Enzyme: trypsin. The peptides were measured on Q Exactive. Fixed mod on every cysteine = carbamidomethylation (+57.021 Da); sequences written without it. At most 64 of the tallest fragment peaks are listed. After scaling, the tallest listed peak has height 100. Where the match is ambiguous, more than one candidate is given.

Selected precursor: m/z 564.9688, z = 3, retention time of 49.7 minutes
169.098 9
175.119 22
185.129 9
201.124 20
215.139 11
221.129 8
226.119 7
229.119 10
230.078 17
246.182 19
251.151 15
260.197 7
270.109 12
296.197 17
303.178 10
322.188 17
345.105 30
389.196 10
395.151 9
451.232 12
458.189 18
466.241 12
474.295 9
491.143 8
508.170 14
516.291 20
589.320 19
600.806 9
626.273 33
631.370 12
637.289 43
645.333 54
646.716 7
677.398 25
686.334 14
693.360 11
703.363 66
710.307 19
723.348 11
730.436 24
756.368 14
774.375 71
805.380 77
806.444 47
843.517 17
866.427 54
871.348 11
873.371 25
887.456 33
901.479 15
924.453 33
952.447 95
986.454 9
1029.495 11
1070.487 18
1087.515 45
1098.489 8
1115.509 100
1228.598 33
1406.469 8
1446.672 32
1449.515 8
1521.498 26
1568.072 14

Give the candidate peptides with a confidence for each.
IHALEIEIEENVQR, high

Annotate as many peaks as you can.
{"774.375": "y6", "645.333": "y5", "806.444": "b7", "887.456": "y7", "677.398": "b6", "175.119": "y1", "516.291": "y4", "322.188": "b3", "251.151": "b2", "756.368": "y6-H2O", "451.232": "int HALE", "303.178": "y2"}
Another precursor seems to contribute: KNPCHPAFYLYYNDDIVK/4 at m/z 565.03, with y2 246.182, y4 474.295, y5 589.320, b5 637.289, y6 703.363, b7 805.380, y7 866.427, b8 952.447, y8 1029.495, b9 1115.509, b10 1228.598